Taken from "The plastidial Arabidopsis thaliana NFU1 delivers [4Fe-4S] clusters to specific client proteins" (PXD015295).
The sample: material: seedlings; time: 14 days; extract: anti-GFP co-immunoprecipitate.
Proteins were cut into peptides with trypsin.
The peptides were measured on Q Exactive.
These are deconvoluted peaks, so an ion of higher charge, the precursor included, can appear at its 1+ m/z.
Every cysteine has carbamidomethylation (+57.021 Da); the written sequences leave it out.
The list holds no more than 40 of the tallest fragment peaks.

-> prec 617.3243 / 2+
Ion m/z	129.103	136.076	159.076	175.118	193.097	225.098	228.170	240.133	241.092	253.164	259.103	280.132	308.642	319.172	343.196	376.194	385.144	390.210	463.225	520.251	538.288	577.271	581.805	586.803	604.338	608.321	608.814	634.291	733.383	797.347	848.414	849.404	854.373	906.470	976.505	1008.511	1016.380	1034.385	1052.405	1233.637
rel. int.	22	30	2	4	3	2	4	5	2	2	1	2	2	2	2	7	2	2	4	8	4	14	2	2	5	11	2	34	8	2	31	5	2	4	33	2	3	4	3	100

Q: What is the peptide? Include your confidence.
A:
- ASVKDETLSQR: 99%

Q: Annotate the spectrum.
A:
| m/z | ion |
|---|---|
| 159.08 | b2 |
| 175.12 | y1 |
| 240.13 | b3-H2O |
| 343.20 | internal VKD |
| 390.21 | y3 |
| 538.29 | y9++ |
| 581.81 | y10++ |
| 604.34 | y5 |
| 608.32 | parent-H2O++ |
| 608.81 | parent-NH3++ |
| 733.38 | y6 |
| 848.41 | y7 |
| 976.51 | y8 |
| 1233.64 | parent |

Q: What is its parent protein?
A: Protein CHLORORESPIRATORY REDUCTION 41, chloroplastic (CRR41, Q9C685), residues 183 to 193.

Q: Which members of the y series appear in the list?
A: y1, y3, y5, y6, y7, y8, y9 and y10.